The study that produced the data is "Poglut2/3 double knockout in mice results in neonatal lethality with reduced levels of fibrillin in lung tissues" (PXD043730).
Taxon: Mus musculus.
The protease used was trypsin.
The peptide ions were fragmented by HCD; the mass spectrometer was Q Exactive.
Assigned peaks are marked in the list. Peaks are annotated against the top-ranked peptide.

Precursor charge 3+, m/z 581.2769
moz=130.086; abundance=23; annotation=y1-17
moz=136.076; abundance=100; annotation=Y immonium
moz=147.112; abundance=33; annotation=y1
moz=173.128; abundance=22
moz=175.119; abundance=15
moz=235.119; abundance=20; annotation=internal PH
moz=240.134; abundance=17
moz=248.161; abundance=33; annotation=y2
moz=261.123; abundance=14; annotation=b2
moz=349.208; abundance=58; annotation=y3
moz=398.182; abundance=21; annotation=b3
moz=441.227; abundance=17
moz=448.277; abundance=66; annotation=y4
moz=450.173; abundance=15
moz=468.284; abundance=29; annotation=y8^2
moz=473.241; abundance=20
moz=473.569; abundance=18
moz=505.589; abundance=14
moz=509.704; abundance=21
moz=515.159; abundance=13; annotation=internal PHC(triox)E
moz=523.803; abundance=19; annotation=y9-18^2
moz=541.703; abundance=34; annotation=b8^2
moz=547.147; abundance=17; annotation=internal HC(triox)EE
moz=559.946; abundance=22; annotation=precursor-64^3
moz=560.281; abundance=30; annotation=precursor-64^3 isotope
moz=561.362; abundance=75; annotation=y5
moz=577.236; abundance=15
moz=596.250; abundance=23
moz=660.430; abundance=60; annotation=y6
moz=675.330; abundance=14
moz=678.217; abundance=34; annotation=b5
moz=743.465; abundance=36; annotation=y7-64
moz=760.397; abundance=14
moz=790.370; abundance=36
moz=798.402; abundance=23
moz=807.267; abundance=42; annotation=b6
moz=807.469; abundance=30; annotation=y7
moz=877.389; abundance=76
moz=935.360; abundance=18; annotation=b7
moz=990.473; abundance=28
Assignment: YPHC(triox)EEKM(ox)VIVTTK (confidence 85%) / another sequence or form (confidence 15%)
Mods: trioxidation on C4 and oxidation on M8; Calculated monoisotopic mass: 1740.8063 Da; Share of listed intensity explained: 68%; Backbone bonds with an ion: 11 of 13; Species: Mus musculus